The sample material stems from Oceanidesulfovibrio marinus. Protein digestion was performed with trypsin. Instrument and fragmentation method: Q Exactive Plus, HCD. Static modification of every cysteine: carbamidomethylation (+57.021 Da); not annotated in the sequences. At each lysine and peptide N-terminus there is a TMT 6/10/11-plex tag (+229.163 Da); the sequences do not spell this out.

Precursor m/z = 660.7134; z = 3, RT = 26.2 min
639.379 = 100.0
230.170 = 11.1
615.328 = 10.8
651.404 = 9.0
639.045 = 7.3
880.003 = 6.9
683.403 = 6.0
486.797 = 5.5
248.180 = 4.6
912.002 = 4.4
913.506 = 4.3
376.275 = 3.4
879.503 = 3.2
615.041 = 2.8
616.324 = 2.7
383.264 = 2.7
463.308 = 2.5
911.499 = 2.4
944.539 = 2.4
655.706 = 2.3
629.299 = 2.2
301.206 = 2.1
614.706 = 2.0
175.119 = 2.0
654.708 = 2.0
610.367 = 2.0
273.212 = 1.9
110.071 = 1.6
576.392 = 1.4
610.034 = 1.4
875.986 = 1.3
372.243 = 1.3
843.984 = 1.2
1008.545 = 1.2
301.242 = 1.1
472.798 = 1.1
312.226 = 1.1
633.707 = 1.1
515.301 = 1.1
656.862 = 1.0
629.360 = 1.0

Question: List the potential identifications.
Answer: AAQDKPGMM(ox)LSK
Confidence: probable
Lower-ranked matches: AAQDKPGM(ox)MLSK (unlikely)

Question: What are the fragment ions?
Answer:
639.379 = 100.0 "precursor-CH4SO 3+"
230.170 = 11.1 "whole tag"
615.328 = 10.8 "b4"
651.404 = 9.0 "y8-CH4SO 2+"
639.045 = 7.3 "n/a"
880.003 = 6.9 "n/a"
683.403 = 6.0 "y8 2+"
486.797 = 5.5 "b5 2+"
248.180 = 4.6 "n/a"
912.002 = 4.4 "n/a"
913.506 = 4.3 "n/a"
376.275 = 3.4 "y1"
879.503 = 3.2 "n/a"
615.041 = 2.8 "n/a"
616.324 = 2.7 "n/a"
383.264 = 2.7 "n/a"
463.308 = 2.5 "y2"
911.499 = 2.4 "y6"
944.539 = 2.4 "y7-CH4SO"
655.706 = 2.3 "n/a"
629.299 = 2.2 "n/a"
301.206 = 2.1 "b1"
614.706 = 2.0 "n/a"
175.119 = 2.0 "n/a"
654.708 = 2.0 "precursor-H2O 3+"
610.367 = 2.0 "n/a"
273.212 = 1.9 "a1"
110.071 = 1.6 "n/a"
576.392 = 1.4 "y3"
610.034 = 1.4 "n/a"
875.986 = 1.3 "n/a"
372.243 = 1.3 "b2"
843.984 = 1.2 "n/a"
1008.545 = 1.2 "y7"
301.242 = 1.1 "n/a"
472.798 = 1.1 "n/a"
312.226 = 1.1 "n/a"
633.707 = 1.1 "n/a"
515.301 = 1.1 "n/a"
656.862 = 1.0 "n/a"
629.360 = 1.0 "b8 2+"

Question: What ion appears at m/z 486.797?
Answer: The ion b5 2+ gives the peak at m/z 486.797; it corresponds to the first 5 residues (AAQDK), charge 2+.

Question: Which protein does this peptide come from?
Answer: Hydrogenase iron-sulfur subunit (E8L03_09640, A0ABX6NEY9), residues 407 to 418; it is shared, with other genes numbering 1.

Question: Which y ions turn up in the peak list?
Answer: y1, y2, y3, y6, y7 and y8.